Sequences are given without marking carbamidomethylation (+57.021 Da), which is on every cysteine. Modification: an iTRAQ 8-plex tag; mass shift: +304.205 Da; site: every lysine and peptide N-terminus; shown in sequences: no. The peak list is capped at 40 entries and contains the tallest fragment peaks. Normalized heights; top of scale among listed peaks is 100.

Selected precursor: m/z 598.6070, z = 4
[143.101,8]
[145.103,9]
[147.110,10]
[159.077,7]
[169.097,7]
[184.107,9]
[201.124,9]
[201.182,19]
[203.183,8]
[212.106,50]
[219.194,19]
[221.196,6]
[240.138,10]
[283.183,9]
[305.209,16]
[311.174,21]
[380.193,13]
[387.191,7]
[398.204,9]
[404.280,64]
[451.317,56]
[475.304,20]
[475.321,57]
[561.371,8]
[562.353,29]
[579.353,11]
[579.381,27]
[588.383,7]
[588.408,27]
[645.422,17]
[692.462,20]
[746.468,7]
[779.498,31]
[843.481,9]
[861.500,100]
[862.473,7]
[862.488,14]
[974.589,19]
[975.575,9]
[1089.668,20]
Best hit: VALGTDIVSAAPNVSLQK (prob. 99%)
Elemental formula: C92[13C]14H183N27[15N]2O32 | Explained intensity: 77% | Cleavages seen: 12 of 17 | Measured neutral mass: 2390.399 Da
Peaks accounted for:
861.500 → b6
404.280 → b1
475.321 → b2
451.317 → y1
212.106 → PN internal
779.498 → y4
562.353 → y2-NH3
588.408 → b3
579.381 → y2
311.174 → PNV internal
1089.668 → y7
692.462 → y3
974.589 → b7
645.422 → b4
843.481 → b6-H2O
201.124 → SL internal
975.575 → y6-NH3
398.204 → PNVS internal
184.107 → PN-CO internal
561.371 → y2-H2O
387.191 → LGTD internal
746.468 → b5
159.077 → GT internal
169.097 → AP internal

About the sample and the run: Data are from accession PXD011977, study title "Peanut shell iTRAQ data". Taxon: Arachis hypogaea. Conditions of this sample: run type: fraction series; material: shell; extract: high-pH reversed-phase peptide fraction; itraq channels: mixed treatment conditions. The peptides come from proteins digested with trypsin. MS/MS acquired on TripleTOF 5600.